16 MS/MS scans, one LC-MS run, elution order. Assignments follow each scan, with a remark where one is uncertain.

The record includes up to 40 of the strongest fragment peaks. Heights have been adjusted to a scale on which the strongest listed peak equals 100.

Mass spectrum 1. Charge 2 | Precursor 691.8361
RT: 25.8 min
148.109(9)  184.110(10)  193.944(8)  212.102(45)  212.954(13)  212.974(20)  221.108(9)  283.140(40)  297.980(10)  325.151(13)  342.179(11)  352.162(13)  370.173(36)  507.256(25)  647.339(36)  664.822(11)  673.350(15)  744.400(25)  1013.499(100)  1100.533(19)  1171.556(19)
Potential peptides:
* PNASPGDAGEQAIR [90%]
Precursor mass error: -0.7 ppm | Protein match: Vinculin (VCL, A0ABI0NNT6)
Annotation:
744.40  y7+
1013.50  y10+ +PGD
507.26  y10++
1100.53  y11+ +S
1171.56  y12+ +A
212.10  b2+ +PN
283.14  b3+ +A
370.17  b4+ +S
352.16  b4-H2O+
184.11  a2+
342.18  a4+

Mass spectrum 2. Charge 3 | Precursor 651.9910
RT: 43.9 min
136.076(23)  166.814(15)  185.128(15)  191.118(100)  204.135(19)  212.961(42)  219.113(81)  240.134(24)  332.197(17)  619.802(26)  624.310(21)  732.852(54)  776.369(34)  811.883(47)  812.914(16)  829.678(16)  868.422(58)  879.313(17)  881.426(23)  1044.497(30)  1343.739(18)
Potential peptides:
* AFLASPEHMNRPINGN(+0.98)GK [55%]
* AFLASPEHMNRPIN(+0.98)GNGK [25%]
* AFLASPEHMN(+0.98)RPINGNGK [5%]
Protein match: Glutathione S-transferase P (GSTP1, P28801)
Annotation (top candidate):
204.14  y2+ +GK
619.80  y11++
732.85  y13++ +PE
776.37  y14++ +S
811.88  y15++ +A
868.42  y16++ +L
219.11  b2+ +AF
332.20  b3+ +L
191.12  a2+
185.13  int LA

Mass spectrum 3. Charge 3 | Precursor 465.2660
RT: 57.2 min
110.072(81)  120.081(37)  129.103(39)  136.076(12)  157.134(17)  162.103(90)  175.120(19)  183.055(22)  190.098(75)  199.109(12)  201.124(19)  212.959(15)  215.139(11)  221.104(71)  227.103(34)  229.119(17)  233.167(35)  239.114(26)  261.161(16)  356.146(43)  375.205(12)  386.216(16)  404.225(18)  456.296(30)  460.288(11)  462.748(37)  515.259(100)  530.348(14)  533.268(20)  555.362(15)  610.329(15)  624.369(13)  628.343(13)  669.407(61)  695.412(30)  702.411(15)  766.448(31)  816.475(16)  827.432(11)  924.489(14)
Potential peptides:
* KLDLPGAALE(-18.01)AASR [55%]
* KLDLPGAALEAAS(-18.01)R [30%]
Protein match: Beta-ureidopropionase 1 (UPB1, A0A3Q1MFR9)
Annotation (top candidate):
175.12  y1+ +R
404.23  y4+ +AAS
515.26  y5+ +E(-18.01)
628.34  y6+ +L
827.43  y9+ +GAA
924.49  y10+ +P
462.75  y10++
624.37  b6+
695.41  b7+ +A
766.45  b8+ +A
610.33  b13++
386.22  y4-H2O+

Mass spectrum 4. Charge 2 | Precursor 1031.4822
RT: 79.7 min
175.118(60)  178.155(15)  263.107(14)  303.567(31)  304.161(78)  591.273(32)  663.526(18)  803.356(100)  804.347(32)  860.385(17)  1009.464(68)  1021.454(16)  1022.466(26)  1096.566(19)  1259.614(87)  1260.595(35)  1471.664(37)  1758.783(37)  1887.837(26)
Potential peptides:
* TLQPEPDYGAAVAFFEER with a sodium ion in place of a proton (+21.982 Da) (unlocalised) [40%]
Annotation:
175.12  y1+ +R
304.16  y2+ +E
1259.61  y11+
1471.66  y13+ +PD
860.39  y15++ +PE(+21.98)
591.27  b5+
803.36  b7+ +PD
1758.78  b16+
1887.84  b17+ +E
1022.47  precursor-H2O++

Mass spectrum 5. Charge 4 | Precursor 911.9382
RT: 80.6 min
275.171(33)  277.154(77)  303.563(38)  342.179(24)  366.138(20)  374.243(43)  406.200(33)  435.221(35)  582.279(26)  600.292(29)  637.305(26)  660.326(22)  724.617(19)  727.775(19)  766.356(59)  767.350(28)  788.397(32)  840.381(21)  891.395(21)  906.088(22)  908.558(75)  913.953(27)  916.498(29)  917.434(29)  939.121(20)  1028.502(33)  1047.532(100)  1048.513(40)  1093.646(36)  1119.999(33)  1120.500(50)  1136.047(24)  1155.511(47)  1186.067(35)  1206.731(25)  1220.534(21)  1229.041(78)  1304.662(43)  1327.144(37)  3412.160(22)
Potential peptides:
* NVQFNYPQPSVTDVTQNSFHN(+0.98)YFGGSEIVVAGK [45%]
* NVQFNYPQPSVTDVTQN(+0.98)SFHNYFGGSEIVVAGK [30%]
Annotation (top candidate):
275.17  y3+ +AGK
374.24  y4+ +V
916.50  y10+
913.95  y17++
1028.50  y19++ +TQ
1186.07  y22++ +TDV
342.18  b3+ +NVQ
766.36  b6+ +FNY

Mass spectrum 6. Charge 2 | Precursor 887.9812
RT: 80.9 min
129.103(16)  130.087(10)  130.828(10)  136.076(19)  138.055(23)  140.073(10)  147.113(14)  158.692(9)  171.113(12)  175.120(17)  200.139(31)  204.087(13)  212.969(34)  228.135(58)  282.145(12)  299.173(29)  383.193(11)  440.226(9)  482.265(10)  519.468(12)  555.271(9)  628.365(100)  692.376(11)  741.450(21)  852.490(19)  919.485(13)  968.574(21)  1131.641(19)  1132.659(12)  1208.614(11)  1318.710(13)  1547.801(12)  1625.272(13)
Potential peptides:
* NLAASWYVQIPGVEVK at M+1 [90%]
Protein match: Vacuolar protein sorting 13 homolog C (VPS13C, E1BPX1)
Annotation:
147.11  y1+ +K
628.37  y6+
741.45  y7+ +I
968.57  y9+ +VQ
1131.64  y10+ +Y
228.14  b2+ +NL
299.17  b3+ +A
129.10  y1-H2O+
130.09  y1-NH3+
852.49  y8-NH3+
282.15  b3-NH3+
200.14  a2+
383.19  int PGVE
136.08  imm(Y)

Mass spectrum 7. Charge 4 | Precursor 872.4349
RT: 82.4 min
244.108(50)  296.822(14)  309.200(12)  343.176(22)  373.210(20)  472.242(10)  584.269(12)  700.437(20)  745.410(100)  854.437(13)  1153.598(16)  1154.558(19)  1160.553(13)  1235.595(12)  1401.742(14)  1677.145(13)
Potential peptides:
* GWVLGINNYYSFASQQQKPEDTTIPSTELAK at M+1 [25%]
* GWVLGLNNYYSFASQQQKPEDTTIPSTELAK at M+1 [25%]
Annotation (top candidate):
745.41  y7+
373.21  y7++
1153.60  y21++
244.11  b2+ +GW
343.18  b3+ +V

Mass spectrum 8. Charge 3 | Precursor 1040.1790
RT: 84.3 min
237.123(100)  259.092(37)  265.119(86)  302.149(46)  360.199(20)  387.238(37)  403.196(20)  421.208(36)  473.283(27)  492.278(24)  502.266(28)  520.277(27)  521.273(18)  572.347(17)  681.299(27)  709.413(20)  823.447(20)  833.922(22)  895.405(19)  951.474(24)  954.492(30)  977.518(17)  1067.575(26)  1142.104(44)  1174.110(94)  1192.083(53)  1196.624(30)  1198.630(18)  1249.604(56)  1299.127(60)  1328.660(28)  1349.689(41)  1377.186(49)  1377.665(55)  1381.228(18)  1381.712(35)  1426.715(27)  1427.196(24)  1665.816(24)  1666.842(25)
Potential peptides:
* TYVGVVDGEDEKASPQ(+0.98)LMEIMNHVLGQR at M+2 [90%]
Protein match: Villin-1 (VIL1, Q3SZP7)
Annotation:
360.20  y3+ +GQR
473.28  y4+ +L
572.35  y5+ +V
709.41  y6+ +H
823.45  y7+ +N
954.49  y8+ +M
1067.58  y9+ +I
1196.62  y10+ +E
1666.84  y14+
833.92  y14++
1192.08  y21++
1249.60  y22++ +D
1299.13  y23++ +V
1377.19  y25++ +GV
1426.72  y26++ +V
951.47  y26+++
265.12  b2+ +TY
421.21  b4+ +VG
520.28  b5+ +V
403.20  b4-H2O+
502.27  b5-H2O+
237.12  a2+
492.28  a5+

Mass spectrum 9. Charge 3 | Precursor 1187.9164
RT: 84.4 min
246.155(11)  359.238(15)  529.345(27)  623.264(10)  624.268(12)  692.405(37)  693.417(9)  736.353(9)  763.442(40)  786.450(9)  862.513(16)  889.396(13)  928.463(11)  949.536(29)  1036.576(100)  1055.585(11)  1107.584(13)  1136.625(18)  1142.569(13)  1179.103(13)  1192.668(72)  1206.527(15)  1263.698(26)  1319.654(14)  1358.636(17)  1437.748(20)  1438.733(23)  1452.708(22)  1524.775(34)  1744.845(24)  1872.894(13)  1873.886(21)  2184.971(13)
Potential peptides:
* EIISEMGELGM(+15.99)LGPTIQ(+0.98)GYSC(+71.04)AGVSSVAYGLLAR at M+1 [50%]
* EIISEMGELGM(+15.99)LGPTIQGYSC(+71.04)AGVSSVAYGLLAR at M+2 [35%]
Protein match: Glutaryl-CoA dehydrogenase, mitochondrial (GCDH, Q2KHZ9)
Annotation (top candidate):
246.16  y2+ +AR
359.24  y3+ +L
529.35  y5+ +GL
692.41  y6+ +Y
763.44  y7+ +A
862.51  y8+ +V
949.54  y9+ +S
1036.58  y10+ +S
1192.67  y12+ +GV
1263.70  y13+ +A
1437.75  y14+ +C(+71.04)
1524.78  y15+ +S
1744.85  y17+ +GY
889.40  b8+
1206.53  b11+ +LGM(+15.99)
1873.89  b18+
1358.64  b13-H2O+

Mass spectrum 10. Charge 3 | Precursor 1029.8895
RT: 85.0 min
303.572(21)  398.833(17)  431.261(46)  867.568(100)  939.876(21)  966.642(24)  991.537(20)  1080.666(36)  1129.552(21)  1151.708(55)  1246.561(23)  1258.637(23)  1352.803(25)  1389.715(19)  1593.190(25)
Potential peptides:
* LMESKVELNALMTDETISNVPILILGNK at M+2 [55%]
Annotation:
431.26  y4+
867.57  y8+
966.64  y9+ +V
1080.67  y10+ +N

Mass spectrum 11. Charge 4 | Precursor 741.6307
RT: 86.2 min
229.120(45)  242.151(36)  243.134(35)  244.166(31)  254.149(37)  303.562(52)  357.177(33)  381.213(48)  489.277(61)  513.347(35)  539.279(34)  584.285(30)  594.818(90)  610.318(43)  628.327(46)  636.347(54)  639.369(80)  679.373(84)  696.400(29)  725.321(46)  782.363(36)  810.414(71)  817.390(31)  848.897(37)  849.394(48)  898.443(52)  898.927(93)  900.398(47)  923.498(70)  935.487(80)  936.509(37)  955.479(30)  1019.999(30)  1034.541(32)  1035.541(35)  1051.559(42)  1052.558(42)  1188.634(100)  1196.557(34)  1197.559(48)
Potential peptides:
* DNEDGPQHTVAAVDLLVPGVGELFGGSLR at M+1 [60%]
Annotation:
489.28  y5+
636.35  y6+ +F
935.49  y9+ +GEL
1188.63  y12+ +PGV
594.82  y12++
725.32  b14++
242.15  int VAA
254.15  int VPG
357.18  int AAVD

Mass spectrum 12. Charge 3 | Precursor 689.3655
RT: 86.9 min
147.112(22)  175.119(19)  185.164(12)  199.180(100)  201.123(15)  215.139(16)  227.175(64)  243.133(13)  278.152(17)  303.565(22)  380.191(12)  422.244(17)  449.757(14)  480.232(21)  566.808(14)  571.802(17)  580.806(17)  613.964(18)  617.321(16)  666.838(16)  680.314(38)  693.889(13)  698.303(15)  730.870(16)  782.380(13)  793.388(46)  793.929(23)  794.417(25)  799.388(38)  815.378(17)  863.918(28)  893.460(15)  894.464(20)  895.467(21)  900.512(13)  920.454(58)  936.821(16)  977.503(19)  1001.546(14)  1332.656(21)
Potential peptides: unassigned

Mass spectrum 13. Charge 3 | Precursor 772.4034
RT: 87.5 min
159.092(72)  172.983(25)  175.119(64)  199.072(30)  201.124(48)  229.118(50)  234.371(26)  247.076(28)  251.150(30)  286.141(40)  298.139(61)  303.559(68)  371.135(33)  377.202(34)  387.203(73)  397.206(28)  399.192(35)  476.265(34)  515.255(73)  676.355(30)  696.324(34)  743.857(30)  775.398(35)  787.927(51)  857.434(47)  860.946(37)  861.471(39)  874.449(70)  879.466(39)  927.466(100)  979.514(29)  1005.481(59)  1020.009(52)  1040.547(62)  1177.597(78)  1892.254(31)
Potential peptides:
* LDLGFVYAVSELMTPAEVTEK at M+3 [90%]
Protein match: Vacuolar protein sorting 13 homolog A (VPS13A, F1MM35)
Annotation:
377.20  y3+ +TEK
476.27  y4+ +V
676.36  y6+ +AE
387.20  y7++ +P
874.45  y8+ +T
1005.48  y9+ +M
229.12  b2+ +LD
879.47  b8+
857.43  y8-NH3+
201.12  a2+
286.14  int DLG
298.14  int PAE
397.21  int PAEV

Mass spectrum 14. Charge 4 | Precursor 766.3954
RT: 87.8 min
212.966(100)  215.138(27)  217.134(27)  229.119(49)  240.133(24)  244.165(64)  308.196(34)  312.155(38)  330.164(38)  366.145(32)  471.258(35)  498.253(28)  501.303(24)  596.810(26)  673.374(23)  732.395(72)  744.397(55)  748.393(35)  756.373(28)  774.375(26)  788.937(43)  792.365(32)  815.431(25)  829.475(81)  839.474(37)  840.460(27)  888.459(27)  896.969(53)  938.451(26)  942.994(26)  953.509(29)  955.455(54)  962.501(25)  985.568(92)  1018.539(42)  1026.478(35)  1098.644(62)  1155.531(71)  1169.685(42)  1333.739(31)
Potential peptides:
* FPPLYSSYAELDTIMYALGVGASIKEPK at M+2 [90%]
Annotation:
244.17  y2+ +PK
501.30  y4+ +KE
829.48  y8+
985.57  y10+ +GV
1098.64  y11+ +L
1169.69  y12+ +A
732.40  y14++ +MY
788.94  y15++ +I
839.47  y16++ +T
896.97  y17++ +D
953.51  y18++ +L
955.46  b8+
1026.48  b9+ +A
1155.53  b10+ +E
888.46  y17-NH3++
774.38  b7-H2O+
217.13  a2+
215.14  int TI
229.12  int LD
308.20  int PPL
312.16  int LDT-H2O
330.16  int LDT
366.15  int MYA
471.26  int PPLY

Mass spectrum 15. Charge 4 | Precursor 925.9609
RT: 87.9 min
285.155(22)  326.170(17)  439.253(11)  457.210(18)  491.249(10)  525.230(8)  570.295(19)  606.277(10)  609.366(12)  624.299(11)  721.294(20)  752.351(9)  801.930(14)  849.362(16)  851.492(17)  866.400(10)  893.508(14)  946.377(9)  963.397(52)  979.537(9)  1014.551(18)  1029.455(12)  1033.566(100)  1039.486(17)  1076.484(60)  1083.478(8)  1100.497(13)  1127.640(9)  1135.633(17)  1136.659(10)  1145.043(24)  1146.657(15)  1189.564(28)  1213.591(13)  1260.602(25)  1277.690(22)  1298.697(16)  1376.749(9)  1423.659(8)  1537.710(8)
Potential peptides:
* GVQPLLDAVLEYLPN(+0.98)PSEVQNYAILNQDDSQEK [45%]
* GVQPLLDAVLEYLPNPSEVQNYAILNQDDSQEK at M+1 [45%]
Protein match: Elongation factor G, mitochondrial (GFM1, A0AAA9TGR1)
Annotation (top candidate):
491.25  y4+
606.28  y5+ +D
721.29  y6+ +D
849.36  y7+ +Q
963.40  y8+ +N
1076.48  y9+ +L
1189.56  y10+ +I
1260.60  y11+ +A
1423.66  y12+ +Y
1537.71  y13+ +N
1039.49  y18++
285.16  b3+ +GVQ
893.51  b9+
1135.63  b11+ +LE
1298.70  b12+ +Y
946.38  y8-NH3+
326.17  int LPN(+0.98)
439.25  int PLLD

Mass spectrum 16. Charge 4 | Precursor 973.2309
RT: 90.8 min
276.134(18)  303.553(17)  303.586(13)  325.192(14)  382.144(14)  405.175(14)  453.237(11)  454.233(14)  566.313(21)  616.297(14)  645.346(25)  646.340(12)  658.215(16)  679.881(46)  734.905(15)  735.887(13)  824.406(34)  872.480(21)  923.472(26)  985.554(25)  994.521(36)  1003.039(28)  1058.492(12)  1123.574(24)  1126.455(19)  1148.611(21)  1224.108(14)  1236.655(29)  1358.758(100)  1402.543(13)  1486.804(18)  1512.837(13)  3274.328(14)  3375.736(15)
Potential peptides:
* SMYEM(+15.99)PFLEEELEQLFQELQPLYLNLHAYVR at M+1 [80%]
* SM(+15.99)YEMPFLEEELEQLFQELQPLYLNLHAYVR at M+1 [5%]
Protein match: Angiotensin-converting enzyme (ACE, P12820)
Annotation (top candidate):
645.35  y5+
872.48  y7+ +NL
985.55  y8+ +L
1148.61  y9+ +Y
1358.76  y11+ +PL
679.88  y11++
1486.80  y12+ +Q
382.14  b3+ +SMY
658.22  b5+ +EM(+15.99)
1402.54  b11+
1126.46  b9-H2O+
276.13  int FQ
405.18  int FQE
616.30  int PFLEE

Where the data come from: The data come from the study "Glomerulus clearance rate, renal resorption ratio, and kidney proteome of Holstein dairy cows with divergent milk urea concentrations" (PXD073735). organism=Bos taurus. Experimental condition: strain: German Holstein; material: kidney cortex and medulla; medium: total mixed ration, 15% crude protein. For digestion, trypsin was used. These spectra were measured on Q Exactive HF.